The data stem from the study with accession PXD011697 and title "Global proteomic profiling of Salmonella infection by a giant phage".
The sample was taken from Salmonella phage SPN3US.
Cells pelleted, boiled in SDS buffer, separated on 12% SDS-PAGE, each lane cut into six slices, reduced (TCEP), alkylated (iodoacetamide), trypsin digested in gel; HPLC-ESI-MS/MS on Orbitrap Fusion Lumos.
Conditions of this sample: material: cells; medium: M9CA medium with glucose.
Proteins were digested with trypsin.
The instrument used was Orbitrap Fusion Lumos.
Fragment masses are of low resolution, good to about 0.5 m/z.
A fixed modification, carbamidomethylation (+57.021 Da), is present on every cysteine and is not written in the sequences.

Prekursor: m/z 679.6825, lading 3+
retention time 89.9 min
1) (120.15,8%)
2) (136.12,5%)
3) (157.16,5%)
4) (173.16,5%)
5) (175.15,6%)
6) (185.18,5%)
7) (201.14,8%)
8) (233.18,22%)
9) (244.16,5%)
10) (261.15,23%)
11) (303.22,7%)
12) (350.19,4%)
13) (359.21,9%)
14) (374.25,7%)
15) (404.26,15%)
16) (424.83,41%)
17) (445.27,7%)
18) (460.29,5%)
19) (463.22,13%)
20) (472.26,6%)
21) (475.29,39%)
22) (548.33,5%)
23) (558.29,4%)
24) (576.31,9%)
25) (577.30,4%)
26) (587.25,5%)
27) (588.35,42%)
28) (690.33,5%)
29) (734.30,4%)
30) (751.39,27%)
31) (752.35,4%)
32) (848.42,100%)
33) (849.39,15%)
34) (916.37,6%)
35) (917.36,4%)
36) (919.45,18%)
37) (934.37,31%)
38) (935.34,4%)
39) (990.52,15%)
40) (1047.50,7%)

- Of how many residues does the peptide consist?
  The peptide has 19 residues.

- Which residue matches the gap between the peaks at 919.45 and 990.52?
  Observed difference: 71.07. Matching residue: alanine (A). Residue mass: 71.04.

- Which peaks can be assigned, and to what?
  * 175.15 = y1
* 303.22 = y3
* 404.26 = y4
* 475.29 = y5
* 588.35 = y6
* 751.39 = y7
* 848.42 = y8
* 424.83 = y8++
* 919.45 = y9
* 460.29 = y9++
* 990.52 = y10
* 201.14 = b2
* 463.22 = b4
* 576.31 = b5
* 690.33 = b6
* 934.37 = b8
* 1047.50 = b9
* 157.16 = y1-H2O
* 734.30 = y7-NH3
* 445.27 = b4-H2O
* 558.29 = b5-H2O
* 916.37 = b8-H2O
* 173.16 = a2
* 548.33 = a5
* 120.15 = immonium F
* 136.12 = immonium Y
* 577.30 = b5 13C
* 752.35 = y7 13C
* 849.39 = y8 13C
* 935.34 = b8 13C

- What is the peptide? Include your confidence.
  LSFDINEDIAAPYIATGAR 0.99